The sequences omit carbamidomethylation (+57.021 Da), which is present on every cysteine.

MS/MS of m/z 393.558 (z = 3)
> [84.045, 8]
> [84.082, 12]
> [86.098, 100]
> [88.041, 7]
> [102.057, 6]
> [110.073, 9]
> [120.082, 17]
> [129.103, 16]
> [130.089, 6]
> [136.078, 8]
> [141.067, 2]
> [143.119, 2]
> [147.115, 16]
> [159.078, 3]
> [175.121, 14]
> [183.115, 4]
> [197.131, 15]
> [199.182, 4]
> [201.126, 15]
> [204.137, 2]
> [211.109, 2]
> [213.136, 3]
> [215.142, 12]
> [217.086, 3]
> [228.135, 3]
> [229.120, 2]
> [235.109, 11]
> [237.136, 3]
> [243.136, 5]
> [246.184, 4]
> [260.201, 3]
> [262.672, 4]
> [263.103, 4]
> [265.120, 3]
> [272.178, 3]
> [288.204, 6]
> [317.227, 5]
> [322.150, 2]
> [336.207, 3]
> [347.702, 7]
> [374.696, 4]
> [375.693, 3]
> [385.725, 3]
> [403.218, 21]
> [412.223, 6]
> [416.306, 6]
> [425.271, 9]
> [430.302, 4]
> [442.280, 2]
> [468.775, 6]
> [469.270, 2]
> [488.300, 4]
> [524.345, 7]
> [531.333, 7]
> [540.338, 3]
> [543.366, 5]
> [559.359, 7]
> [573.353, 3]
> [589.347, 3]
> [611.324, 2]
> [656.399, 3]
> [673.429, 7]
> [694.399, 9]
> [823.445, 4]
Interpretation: ELIEYDKLR, very high, 99%
Modified residues: none
Chemical formula: C53H87N13O17
Calculated monoisotopic mass: 1177.6343 Da
Matched intensity: 51%
Backbone bonds with an ion: 7 of 8
Observed mass: 1177.652 Da
Peptide ends: one end was not made by the enzyme
Order not fixed by the main ion series: E1-L2
Fragment annotation: 84.045 (E-H2O immonium), 84.082 (K-NH3 immonium), 86.098 (L/I immonium), 88.041 (D immonium), 102.057 (a1), 136.078 (Y immonium), 175.121 (y1), 215.142 (a2), 243.136 (b2), 288.204 (y2), 347.702 (y5++), 403.218 (y6-H2O++), 412.223 (y6++), 416.306 (y3), 468.775 (y7++), 531.333 (y4), 694.399 (y5), 823.445 (y6)

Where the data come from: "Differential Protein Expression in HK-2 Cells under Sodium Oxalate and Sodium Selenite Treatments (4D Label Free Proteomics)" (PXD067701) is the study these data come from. The sample under study is from Homo sapiens. Digestion was done with trypsin. Which instrument and fragmentation? Q Exactive and HCD.